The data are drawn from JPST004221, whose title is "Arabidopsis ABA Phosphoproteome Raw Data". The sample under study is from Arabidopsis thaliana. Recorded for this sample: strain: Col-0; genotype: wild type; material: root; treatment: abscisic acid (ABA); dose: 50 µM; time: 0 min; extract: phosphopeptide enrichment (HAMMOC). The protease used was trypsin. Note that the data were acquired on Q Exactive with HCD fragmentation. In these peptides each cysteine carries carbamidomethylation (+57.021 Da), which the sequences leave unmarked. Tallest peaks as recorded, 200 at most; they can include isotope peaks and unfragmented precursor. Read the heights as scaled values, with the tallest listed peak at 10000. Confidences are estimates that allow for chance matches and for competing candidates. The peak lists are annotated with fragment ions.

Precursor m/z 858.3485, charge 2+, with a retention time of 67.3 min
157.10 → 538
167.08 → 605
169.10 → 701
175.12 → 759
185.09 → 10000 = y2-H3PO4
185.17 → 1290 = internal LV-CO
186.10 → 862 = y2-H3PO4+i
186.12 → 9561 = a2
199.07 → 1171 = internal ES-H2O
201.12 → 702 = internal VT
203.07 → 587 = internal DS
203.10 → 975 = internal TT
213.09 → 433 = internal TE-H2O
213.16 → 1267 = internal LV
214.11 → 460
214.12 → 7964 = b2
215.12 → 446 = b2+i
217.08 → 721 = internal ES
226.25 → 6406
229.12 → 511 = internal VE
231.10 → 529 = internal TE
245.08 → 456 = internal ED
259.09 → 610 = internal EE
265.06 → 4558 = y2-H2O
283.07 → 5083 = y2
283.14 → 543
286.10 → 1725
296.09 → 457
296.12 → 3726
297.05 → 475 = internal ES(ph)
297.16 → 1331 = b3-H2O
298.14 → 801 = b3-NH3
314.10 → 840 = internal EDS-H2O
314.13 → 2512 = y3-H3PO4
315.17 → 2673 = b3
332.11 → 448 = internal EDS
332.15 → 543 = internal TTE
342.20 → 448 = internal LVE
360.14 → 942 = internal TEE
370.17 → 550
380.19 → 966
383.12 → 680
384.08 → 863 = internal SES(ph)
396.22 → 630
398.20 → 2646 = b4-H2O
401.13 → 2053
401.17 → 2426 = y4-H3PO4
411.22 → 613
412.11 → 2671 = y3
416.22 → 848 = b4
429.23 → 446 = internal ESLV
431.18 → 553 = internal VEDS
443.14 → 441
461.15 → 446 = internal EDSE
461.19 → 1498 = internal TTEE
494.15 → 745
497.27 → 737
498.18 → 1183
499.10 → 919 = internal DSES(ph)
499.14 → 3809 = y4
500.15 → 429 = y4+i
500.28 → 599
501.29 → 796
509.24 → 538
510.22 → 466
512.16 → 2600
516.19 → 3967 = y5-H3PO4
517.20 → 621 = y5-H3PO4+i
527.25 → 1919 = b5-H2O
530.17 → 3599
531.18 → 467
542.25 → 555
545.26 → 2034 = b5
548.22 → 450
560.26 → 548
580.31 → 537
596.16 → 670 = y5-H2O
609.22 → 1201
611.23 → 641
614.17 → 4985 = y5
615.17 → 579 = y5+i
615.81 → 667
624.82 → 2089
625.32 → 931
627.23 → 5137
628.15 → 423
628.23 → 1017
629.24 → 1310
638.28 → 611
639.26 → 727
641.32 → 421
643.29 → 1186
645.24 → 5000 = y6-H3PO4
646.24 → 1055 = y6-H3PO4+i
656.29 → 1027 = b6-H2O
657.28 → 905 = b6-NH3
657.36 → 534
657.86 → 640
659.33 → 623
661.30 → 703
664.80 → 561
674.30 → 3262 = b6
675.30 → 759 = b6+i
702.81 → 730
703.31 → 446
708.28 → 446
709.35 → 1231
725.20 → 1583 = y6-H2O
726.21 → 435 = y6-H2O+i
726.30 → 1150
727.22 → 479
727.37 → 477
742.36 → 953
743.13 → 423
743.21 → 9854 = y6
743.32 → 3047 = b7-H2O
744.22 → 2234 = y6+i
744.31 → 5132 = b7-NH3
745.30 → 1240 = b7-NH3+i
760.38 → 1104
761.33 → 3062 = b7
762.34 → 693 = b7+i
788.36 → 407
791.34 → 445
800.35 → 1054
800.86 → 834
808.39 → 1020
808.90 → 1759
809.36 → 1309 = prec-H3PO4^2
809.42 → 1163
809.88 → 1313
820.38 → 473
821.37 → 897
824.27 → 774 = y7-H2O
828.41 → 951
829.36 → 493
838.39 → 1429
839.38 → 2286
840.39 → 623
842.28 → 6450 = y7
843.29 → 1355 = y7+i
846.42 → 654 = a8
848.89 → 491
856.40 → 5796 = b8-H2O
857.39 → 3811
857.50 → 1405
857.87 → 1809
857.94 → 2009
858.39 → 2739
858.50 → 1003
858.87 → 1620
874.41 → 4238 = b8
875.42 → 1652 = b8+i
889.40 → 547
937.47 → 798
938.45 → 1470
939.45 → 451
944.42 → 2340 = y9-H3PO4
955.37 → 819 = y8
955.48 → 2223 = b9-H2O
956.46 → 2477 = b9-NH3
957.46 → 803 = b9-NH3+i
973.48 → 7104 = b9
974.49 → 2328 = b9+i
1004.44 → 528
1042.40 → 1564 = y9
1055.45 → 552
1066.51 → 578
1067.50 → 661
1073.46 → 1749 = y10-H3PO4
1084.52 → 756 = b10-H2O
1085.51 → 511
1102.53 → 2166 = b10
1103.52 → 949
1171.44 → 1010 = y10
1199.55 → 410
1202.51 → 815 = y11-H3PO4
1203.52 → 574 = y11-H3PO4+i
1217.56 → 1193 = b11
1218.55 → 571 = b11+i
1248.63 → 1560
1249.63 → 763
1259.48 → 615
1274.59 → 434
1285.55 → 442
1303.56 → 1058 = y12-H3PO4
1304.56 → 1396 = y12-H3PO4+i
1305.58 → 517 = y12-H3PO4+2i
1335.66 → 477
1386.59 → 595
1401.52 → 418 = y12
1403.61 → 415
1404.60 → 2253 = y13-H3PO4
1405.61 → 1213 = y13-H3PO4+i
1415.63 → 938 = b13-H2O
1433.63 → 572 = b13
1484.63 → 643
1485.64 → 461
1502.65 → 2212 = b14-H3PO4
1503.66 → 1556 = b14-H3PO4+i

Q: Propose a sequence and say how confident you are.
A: NVTTEESLVEDSES(ph)P
Chance of being right: 0.99
Lower-ranked matches: nothing close

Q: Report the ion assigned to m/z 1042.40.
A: The ion at m/z 1042.40 is y9, corresponding to the last 9 residues (SLVEDSESP), charge 1+.

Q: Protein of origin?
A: Cation/H(+) antiporter 17 (CHX17, Q9SUQ7), residues 806 to 820; it is shared, with other genes numbering 2.

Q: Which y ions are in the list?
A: y2, y3, y4, y5, y6, y7, y8, y9, y10 and y12.